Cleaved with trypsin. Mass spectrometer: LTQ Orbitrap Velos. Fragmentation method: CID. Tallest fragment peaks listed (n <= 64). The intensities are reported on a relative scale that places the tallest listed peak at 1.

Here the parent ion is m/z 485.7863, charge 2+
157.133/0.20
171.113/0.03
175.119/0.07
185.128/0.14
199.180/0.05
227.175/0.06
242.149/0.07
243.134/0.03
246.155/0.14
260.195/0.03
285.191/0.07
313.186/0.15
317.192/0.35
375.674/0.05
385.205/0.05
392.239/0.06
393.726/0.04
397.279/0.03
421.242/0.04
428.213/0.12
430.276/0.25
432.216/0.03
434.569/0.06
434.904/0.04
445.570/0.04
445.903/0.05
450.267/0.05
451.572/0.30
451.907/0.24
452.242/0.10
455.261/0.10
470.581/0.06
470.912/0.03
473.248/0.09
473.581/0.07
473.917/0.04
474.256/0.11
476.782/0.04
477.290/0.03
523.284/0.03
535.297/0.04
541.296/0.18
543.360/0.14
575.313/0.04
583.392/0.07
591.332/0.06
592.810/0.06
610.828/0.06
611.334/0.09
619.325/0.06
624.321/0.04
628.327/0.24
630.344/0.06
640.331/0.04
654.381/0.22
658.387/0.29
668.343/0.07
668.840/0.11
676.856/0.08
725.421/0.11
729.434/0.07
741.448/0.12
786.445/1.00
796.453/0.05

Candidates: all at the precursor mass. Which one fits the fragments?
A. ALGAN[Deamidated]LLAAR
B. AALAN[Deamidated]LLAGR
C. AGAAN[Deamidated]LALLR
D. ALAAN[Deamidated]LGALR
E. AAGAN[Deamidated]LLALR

Choice A (ALGAN[Deamidated]LLAAR).

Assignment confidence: 99%
Fragment annotation: 157.133: a2, 171.113: int(LG), 175.119: y1, 185.128: b2, 199.180: int(LL-28), 227.175: int(LL), 242.149: b3, 246.155: y2, 285.191: a4, 313.186: b4, 317.192: y3, 393.726: y8^2, 428.213: b5, 430.276: y4, 450.267: y9^2, 476.782: p-18^2, 523.284: b6-18, 541.296: b6, 543.360: y5, 654.381: b7, 658.387: y6, 725.421: b8, 786.445: y8, 796.453: b9